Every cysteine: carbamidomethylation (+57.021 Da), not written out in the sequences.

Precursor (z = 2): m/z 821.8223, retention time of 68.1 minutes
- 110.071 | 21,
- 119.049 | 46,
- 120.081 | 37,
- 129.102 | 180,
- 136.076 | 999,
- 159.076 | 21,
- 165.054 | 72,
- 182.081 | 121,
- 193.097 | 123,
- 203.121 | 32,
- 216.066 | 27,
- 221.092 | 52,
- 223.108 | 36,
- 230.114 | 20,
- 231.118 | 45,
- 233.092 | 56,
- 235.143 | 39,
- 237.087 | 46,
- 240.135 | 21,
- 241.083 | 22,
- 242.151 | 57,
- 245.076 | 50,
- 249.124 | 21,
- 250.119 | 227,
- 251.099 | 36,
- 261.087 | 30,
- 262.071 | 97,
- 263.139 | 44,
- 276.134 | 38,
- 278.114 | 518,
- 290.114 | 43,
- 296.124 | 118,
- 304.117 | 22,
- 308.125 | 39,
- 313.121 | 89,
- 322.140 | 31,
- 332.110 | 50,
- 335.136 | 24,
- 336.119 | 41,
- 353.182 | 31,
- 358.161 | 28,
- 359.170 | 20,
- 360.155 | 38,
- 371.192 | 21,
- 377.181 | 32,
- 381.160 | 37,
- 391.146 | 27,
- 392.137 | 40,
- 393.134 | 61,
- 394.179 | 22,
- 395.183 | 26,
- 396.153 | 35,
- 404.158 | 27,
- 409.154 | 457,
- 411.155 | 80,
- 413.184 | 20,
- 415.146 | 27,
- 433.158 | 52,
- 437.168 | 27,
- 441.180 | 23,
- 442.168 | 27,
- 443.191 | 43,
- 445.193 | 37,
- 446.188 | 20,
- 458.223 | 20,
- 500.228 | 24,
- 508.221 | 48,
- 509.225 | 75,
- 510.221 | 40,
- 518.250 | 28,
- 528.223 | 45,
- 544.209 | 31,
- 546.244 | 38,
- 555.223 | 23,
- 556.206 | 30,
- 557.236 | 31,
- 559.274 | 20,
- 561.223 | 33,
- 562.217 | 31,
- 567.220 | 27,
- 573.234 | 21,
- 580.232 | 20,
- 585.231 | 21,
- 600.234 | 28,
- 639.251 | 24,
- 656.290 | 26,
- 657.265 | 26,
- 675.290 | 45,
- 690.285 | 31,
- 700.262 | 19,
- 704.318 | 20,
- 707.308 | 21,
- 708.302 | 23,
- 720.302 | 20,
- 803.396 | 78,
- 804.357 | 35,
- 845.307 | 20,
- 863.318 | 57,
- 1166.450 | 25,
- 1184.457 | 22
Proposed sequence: YSGYGGYDYTGYNY - near certain, 99%
Mods: none
Molecular formula: C77H91N15O26
Explained intensity: 39%
Cleavages seen: 7 of 13
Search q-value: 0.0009
Source protein: Heterogeneous nuclear ribonucleoprotein D-like (HNRNPDL, O14979)
Protein's organism: Homo sapiens
Residues whose order the peaks leave open: Y1-S2, Y4-G6, Y7-D8, Y9-G11
Matched peaks: 136.076 -> imm(Y), 278.114 -> y2-H2O, 182.081 -> y1, 296.124 -> y2, 863.318 -> b8, 233.092 -> b2-H2O, 290.114 -> b3-H2O, 336.119 -> int. GYD, 308.125 -> b3, 251.099 -> b2, 223.108 -> a2, 557.236 -> a6, 322.140 -> int. YTG, 600.234 -> y5-NH3, 437.168 -> int. DYTG, 567.220 -> b6-H2O, 1166.450 -> b11-H2O, 335.136 -> int. GYN, 441.180 -> y3-H2O, 1184.457 -> b11, 585.231 -> b6, 845.307 -> b8-H2O

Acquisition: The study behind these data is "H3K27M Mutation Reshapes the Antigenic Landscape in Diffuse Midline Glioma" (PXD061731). Biological source: Homo sapiens. Cell pellets lysed in CHAPS buffer; HLA-I complexes immunoprecipitated with W6/32 on magnetic protein A beads; acid elution, C18 cleanup, stepwise acetonitrile fractions pooled into three pools; nanoLC C18 90-min gradient, Orbitrap Exploris 480 DDA, HCD. Sample details: strain: BT245; material: cells; genotype: H3K27M knockout (mutant H3F3A allele disrupted); health: diffuse midline glioma, H3K27-altered; treatment: untreated; medium: tumour stem medium; extract: HLA class I immunoprecipitation (W6/32). No digest: the peptides were measured without adding a protease. Data were collected with HCD fragmentation on Orbitrap Exploris 480.